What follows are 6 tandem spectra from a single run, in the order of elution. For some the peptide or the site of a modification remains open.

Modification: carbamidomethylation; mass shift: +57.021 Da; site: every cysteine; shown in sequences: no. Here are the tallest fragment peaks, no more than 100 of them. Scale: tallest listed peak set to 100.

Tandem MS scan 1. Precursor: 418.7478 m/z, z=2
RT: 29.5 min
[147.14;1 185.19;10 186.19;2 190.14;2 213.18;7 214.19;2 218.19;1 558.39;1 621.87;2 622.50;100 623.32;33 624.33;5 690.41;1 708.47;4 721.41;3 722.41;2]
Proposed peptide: NVISYLK - moderate, 70% or IVTAAYAK - very weak, 5%
Different peptides fit this precursor.
Neutral mass: 835.481 Da
Peak labels under the best match:
y1: 147.14
b6: 690.41

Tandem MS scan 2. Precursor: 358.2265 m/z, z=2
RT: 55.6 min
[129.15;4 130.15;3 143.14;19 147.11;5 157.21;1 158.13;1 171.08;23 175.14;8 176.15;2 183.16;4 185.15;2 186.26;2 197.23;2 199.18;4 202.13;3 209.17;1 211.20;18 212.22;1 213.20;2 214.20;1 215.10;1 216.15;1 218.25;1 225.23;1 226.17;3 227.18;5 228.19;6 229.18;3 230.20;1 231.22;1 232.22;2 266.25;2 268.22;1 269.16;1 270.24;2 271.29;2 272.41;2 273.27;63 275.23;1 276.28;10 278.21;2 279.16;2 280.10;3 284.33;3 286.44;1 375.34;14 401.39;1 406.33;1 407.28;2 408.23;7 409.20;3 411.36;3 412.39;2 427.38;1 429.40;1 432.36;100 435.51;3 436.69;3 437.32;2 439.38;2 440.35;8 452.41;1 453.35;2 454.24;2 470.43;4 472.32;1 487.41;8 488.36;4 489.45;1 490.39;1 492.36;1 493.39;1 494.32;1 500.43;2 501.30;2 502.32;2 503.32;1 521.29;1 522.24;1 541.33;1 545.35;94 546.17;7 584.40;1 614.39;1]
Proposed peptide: GIIGVTR - moderate, 80%
Neutral mass: 714.438 Da
Peak labels:
y1: 175.14
y2: 276.28
y3: 375.34
y4: 432.36
y5: 545.35
y5(2+): 273.27
b2: 171.08
b3: 284.33
b5: 440.35
a2: 143.14
y5 M+1: 546.17

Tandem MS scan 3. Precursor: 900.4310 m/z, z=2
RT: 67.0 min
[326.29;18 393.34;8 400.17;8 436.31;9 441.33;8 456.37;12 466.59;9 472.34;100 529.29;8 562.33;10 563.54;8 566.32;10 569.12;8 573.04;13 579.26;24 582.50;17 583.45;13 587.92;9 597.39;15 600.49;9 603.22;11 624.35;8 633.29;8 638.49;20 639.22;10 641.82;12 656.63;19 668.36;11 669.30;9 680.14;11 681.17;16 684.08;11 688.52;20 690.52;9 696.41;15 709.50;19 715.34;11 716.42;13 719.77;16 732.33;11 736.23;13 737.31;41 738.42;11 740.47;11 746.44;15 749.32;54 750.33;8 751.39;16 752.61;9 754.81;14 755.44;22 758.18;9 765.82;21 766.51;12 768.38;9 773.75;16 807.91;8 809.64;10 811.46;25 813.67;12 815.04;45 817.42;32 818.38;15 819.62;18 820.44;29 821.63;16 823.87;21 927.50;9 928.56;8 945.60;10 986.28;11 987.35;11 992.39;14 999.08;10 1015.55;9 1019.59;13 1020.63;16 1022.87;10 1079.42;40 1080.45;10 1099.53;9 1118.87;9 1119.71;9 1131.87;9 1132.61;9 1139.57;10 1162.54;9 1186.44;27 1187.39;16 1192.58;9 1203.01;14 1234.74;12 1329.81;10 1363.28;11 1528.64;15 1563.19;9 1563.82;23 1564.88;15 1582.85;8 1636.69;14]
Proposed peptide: no confident match
Neutral mass: 1798.847 Da

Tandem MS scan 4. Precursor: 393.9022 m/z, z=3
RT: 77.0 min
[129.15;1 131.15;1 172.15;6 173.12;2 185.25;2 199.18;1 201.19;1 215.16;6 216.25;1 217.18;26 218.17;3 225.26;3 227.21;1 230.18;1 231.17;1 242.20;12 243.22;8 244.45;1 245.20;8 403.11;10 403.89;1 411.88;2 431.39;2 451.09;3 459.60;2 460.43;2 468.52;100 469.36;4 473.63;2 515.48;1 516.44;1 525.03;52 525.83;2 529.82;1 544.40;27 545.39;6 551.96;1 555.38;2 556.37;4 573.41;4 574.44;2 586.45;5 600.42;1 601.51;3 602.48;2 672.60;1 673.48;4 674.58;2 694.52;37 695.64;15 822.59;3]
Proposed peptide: MIIQPHILSK - strong, 90%
Calculated monoisotopic mass: 1178.6846 Da | Intensity explained: 65% | Bonds covered: 4 of 9 | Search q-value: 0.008 | Species: Bdellovibrio bacteriovorus | Neutral mass: 1178.685 Da | Order not fixed by the main ion series: P5-K10
Peak labels:
y6: 694.52
y7: 822.59
y7(2+): 411.88
y8(2+): 468.52
y9(2+): 525.03
b2: 245.20
y7-18(2+): 403.11
a2 or y2-17: 217.18
y6 M+1: 695.64

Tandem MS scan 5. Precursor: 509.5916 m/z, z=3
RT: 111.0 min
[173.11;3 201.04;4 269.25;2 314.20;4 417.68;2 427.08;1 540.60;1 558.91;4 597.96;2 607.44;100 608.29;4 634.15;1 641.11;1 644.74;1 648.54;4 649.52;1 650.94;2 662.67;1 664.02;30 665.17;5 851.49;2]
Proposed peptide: none found
Neutral mass: 1525.753 Da

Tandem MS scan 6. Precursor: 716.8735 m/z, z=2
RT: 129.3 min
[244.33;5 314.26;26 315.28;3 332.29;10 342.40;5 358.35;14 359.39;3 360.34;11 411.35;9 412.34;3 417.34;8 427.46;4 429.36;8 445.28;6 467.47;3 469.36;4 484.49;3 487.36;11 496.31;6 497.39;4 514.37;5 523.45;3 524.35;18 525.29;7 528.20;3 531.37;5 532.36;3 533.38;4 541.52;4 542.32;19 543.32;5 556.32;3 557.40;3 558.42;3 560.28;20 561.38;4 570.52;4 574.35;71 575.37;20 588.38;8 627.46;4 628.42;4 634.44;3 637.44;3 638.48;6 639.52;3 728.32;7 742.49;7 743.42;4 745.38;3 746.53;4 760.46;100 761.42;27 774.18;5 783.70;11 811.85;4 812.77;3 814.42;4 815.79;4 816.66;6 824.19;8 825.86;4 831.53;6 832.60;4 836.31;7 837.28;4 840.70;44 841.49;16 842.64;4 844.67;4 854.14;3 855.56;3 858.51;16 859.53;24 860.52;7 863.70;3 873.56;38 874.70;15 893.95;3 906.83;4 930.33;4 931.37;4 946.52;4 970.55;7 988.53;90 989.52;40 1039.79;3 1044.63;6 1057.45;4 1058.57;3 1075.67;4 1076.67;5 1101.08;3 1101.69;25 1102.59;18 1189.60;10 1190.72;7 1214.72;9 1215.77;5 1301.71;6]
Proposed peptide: unknown
Neutral mass: 1431.732 Da

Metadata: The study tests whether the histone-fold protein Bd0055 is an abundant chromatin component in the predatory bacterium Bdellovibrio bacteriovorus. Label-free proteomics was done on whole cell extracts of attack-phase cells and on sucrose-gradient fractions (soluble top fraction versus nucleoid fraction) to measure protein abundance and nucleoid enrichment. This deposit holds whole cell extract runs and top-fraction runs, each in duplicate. Recorded for this sample: organism: Bdellovibrio bacteriovorus; material: cells; extract: sucrose gradient top fraction (soluble cytosolic proteins); method: LTQ Orbitrap Velos, CID, 120 min stepped gradient. The protein sample was treated with trypsin for digestion. Fragmented by CID. The fragment scans are low resolution (about ±0.5 m/z).